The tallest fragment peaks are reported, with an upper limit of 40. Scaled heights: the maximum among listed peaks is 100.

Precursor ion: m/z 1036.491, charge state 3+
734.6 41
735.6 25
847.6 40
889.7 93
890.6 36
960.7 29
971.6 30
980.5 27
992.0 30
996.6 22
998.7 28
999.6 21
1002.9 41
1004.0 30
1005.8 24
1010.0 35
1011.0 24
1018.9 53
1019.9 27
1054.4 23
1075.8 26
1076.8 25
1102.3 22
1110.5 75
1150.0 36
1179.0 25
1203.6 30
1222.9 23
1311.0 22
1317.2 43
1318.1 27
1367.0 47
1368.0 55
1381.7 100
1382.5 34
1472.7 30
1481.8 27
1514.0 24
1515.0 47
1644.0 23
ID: VAVDHDDVQMQDFIESEFLGEQVESIK (confidence 0.60)
Observed mass: 3106.451 Da
Interpreted peaks:
| m/z | ion |
|---|---|
| 734.6 | b7-H2O |
| 735.6 | b7-H2O M+1 |
| 889.7 | y8 |
| 890.6 | y8 M+1 |
| 1002.9 | y9 |
| 1004.0 | y9 M+1 |
| 1110.5 | b19²⁺ |
| 1150.0 | y10 |
| 1179.0 | y20²⁺ |

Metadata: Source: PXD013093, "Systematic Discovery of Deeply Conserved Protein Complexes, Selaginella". The sample under study is from Selaginella moellendorffii. Sample conditions: run type: fraction series; material: green tissue; extract: native protein extract, size exclusion chromatography; fraction: SEC fraction 20. Proteolytic enzyme: trypsin. Measured on Orbitrap Fusion Lumos. Fragment m/z values are accurate only to about 0.5.